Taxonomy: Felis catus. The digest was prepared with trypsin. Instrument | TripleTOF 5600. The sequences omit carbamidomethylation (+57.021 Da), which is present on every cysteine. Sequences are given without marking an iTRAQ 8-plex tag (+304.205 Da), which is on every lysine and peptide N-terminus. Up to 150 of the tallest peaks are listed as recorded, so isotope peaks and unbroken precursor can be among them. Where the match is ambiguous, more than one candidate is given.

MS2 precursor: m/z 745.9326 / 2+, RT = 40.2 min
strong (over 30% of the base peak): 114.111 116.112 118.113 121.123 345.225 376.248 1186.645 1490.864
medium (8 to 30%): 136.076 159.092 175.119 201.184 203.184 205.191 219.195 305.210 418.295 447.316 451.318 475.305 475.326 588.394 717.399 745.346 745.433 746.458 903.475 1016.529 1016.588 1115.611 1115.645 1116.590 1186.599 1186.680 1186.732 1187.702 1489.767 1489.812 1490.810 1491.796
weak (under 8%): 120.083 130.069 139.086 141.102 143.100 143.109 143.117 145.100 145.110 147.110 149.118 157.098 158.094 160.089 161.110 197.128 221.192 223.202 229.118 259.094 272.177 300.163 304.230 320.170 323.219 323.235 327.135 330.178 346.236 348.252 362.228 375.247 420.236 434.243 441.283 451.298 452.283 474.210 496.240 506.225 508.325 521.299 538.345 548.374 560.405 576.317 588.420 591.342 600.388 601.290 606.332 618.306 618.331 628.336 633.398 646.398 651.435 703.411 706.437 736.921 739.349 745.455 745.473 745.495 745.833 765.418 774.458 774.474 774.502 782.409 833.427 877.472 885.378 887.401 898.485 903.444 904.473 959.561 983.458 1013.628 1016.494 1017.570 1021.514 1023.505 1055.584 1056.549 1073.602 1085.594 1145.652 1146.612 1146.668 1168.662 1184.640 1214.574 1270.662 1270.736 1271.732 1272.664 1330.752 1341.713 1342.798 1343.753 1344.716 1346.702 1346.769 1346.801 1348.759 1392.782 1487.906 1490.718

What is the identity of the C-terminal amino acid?
R (arginine).

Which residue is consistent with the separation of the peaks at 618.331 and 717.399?
The gap amounts to 99.068; the matching residue is valine (V) at residue mass 99.068.

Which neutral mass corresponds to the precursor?
M = (m/z − 1.00728) × 2 = 1489.851 Da.

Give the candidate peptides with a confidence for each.
AVLWVSADGLR
Estimated confidence: 0.99
Other candidates: none

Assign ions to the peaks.
reporter 114.111
reporter 116.112
reporter 118.113
y1-NH3 158.094
immonium W 159.092
y1 175.119
y3 345.225
a1 348.252
b1 376.248
a2 447.316
b2 475.326
a3 560.405
b3 588.394
y6-NH3 601.290
y6 618.331
y7 717.399
precursor-H2O 2+ 736.921
b4 774.474
y8 903.475
y8 isotope 904.473
b7-H2O 1013.628
y10 1115.611
b8 1146.668
precursor 1490.864